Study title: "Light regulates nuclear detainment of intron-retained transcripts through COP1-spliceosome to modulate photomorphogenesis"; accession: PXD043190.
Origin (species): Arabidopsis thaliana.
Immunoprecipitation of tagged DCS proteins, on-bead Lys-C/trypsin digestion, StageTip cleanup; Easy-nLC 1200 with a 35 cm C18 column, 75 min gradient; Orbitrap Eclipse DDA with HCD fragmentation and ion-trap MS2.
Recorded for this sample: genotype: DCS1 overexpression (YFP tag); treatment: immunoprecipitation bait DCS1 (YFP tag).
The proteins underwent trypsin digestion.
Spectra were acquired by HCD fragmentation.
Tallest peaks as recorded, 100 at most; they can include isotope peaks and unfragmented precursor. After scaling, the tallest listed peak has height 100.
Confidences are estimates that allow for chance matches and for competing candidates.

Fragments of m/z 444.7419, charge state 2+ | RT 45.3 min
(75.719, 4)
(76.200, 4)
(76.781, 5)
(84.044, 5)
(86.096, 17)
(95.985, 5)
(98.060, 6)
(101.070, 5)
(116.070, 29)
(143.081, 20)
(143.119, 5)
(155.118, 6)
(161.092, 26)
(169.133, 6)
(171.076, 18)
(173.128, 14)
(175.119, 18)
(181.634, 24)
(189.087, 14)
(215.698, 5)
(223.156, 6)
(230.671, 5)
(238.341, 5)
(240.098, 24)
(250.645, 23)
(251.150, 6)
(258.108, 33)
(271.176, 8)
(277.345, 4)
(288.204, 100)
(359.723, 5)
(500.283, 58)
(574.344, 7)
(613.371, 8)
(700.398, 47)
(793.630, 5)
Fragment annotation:
m/z 86.096: imm L/I
m/z 161.092: a2
m/z 171.076: b2-H2O
m/z 175.119: y1
m/z 189.087: b2
m/z 250.645: y4^2+
m/z 258.108: b3-H2O
m/z 271.176: y2-NH3
m/z 288.204: y2
m/z 500.283: y4
m/z 613.371: y5
m/z 700.398: y6
Sequence: STSLPDLR
Probability: 98%
Modifications: none
Elemental formula: C37H65N11O14
Matched intensity: 64%
Observed mass: 887.469 Da
Stretches of unproven order: S1-T2, P5-D6